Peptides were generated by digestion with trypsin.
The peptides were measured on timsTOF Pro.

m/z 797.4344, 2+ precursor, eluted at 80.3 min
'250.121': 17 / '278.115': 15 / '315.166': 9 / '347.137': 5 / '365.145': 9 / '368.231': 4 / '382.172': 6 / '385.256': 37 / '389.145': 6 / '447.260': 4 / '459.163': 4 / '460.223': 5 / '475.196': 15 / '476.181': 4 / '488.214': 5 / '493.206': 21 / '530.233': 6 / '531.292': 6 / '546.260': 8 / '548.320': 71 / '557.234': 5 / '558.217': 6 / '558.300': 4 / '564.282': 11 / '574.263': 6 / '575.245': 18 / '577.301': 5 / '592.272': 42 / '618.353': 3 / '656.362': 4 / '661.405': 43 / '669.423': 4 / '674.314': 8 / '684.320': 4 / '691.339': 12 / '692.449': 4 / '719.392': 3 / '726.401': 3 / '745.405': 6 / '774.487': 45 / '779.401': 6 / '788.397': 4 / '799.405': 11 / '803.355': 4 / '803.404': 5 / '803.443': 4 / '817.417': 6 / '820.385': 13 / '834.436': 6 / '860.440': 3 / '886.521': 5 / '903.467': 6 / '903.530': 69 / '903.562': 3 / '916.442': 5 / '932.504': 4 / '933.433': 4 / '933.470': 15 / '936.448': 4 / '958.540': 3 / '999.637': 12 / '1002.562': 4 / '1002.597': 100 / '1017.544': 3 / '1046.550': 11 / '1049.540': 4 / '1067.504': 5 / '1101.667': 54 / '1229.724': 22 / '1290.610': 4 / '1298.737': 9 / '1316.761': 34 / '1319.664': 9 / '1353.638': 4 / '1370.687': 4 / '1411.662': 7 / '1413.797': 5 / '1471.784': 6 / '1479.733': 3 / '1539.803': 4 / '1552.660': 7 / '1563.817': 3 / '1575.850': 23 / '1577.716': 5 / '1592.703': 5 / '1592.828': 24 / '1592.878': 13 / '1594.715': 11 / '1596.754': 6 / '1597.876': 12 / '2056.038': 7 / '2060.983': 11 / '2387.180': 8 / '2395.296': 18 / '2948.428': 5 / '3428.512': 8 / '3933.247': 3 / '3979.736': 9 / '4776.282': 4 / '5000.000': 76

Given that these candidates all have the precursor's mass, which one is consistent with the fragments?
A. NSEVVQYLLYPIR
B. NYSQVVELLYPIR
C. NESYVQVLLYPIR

NYSQVVELLYPIR, option B.

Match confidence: secure, 99%
Peak labels:
a2: 250.121
b2: 278.115
SQV internal: 315.166
b3-H2O: 347.137
b3: 365.145
y3-NH3: 368.231
y3: 385.256
b4-H2O: 475.196
b4-NH3: 476.181
b4: 493.206
y4-NH3: 531.292
y4: 548.320
b5-H2O: 574.263
b5-NH3: 575.245
b5: 592.272
y5: 661.405
b6-NH3: 674.314
b6: 691.339
y6: 774.487
b7-NH3: 803.355
b7: 820.385
y7: 903.530
b8-NH3: 916.442
b8: 933.470
y8: 1002.597
b9: 1046.550
y9: 1101.667
y10: 1229.724
y11-H2O: 1298.737
y11: 1316.761